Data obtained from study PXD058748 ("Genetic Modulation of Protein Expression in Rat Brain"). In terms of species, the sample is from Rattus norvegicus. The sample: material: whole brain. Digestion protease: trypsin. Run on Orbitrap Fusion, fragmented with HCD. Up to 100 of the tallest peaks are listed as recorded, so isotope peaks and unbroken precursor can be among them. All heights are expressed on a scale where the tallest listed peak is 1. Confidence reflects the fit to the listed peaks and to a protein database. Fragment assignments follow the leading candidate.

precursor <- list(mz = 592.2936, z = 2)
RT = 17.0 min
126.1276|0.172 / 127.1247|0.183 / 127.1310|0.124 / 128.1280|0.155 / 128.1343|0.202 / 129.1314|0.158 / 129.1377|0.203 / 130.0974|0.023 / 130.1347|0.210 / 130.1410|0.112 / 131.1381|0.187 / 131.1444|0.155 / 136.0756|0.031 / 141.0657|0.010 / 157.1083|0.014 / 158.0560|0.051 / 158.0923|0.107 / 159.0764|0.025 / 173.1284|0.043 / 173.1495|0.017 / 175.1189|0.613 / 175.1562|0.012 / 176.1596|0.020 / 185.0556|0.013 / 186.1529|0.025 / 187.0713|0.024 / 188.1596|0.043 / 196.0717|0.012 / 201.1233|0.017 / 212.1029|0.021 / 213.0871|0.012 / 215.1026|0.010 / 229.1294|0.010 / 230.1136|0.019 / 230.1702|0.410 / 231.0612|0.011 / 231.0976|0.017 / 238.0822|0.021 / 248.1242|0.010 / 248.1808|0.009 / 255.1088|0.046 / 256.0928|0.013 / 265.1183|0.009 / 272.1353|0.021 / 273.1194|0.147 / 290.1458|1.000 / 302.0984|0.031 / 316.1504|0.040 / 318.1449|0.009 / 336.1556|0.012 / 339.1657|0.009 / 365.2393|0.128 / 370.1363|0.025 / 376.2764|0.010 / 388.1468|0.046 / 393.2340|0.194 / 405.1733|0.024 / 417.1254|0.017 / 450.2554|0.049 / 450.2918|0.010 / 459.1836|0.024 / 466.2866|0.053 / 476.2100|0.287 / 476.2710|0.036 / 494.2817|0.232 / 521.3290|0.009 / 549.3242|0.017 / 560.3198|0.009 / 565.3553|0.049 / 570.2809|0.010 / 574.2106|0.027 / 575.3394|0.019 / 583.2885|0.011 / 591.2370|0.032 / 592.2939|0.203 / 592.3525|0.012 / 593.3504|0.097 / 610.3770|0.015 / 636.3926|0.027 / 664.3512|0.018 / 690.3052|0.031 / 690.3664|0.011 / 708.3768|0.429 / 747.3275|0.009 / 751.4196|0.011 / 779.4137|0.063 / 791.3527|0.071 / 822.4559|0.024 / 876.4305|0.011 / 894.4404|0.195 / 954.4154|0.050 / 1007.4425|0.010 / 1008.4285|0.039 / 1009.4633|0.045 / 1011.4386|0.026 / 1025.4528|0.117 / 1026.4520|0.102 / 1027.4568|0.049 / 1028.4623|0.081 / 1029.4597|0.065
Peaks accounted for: 175.1189 -> y_1; 290.1458 -> y_2; 405.1733 -> y_3; 476.2100 -> y_4; 690.3052 -> y_6; 791.3527 -> y_7; 393.2340 -> b_1; 494.2817 -> b_2; 708.3768 -> b_4; 779.4137 -> b_5; 894.4404 -> b_6; 1009.4633 -> b_7; 157.1083 -> y_1-H2O; 158.0923 -> y_1-NH3; 272.1353 -> y_2-H2O; 273.1194 -> y_2-NH3; 388.1468 -> y_3-NH3; 459.1836 -> y_4-NH3; 574.2106 -> y_5-NH3; 476.2710 -> b_2-H2O; 575.3394 -> b_3-H2O; 690.3664 -> b_4-H2O; 876.4305 -> b_6-H2O; 365.2393 -> a_1; 466.2866 -> a_2; 565.3553 -> a_3; 751.4196 -> a_5; 583.2885 -> p-H2O^2; 592.2939 -> p^2; 159.0764 -> internal-DA-CO; 173.1284 -> internal-TV-CO; 187.0713 -> internal-DA; 201.1233 -> internal-TV; 215.1026 -> internal-VD; 231.0612 -> internal-DD; 302.0984 -> internal-DAD; 316.1504 -> internal-TVD; 417.1254 -> internal-DADD; 136.0756 -> immonium Y; 230.1702 -> intact tag; 126.1276 -> tag reporter; 127.1247 -> tag reporter; 127.1310 -> tag reporter; 128.1280 -> tag reporter; 128.1343 -> tag reporter; 129.1314 -> tag reporter; 129.1377 -> tag reporter; 130.1347 -> tag reporter; 130.1410 -> tag reporter; 131.1381 -> tag reporter; 131.1444 -> tag reporter
Possible identities:
1. [+229.1629]-YTVDADDR	near certain, 99%
Mods: a TMT 6/10/11-plex tag on the N-terminus
Elemental formula: C47[13C]4H79N12[15N]O19
Precursor mass error: +0.6 ppm
Intensity explained: 83%
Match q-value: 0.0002
Taxon: Rattus norvegicus
Observed mass: 1182.573 Da